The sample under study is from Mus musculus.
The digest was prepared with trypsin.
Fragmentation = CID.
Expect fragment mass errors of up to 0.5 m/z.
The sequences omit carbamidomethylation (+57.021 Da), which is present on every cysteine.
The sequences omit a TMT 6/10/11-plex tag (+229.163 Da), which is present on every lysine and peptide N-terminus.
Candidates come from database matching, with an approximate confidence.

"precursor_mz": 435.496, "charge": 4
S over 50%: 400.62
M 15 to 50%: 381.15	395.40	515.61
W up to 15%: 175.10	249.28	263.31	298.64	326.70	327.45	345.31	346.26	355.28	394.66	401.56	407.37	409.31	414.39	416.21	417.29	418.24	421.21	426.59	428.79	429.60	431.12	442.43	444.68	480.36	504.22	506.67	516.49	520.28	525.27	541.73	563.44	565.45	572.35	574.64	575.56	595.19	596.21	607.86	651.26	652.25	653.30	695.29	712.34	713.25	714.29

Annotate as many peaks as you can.
y2-NH3 (416.21), parent-H2O 4+ (431.12), y7 2+ (515.61), y3 (520.28), b3 (525.27), y8 2+ (572.35), b4 (596.21)

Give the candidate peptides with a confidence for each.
{"ASHALFPEHSGK": 0.95}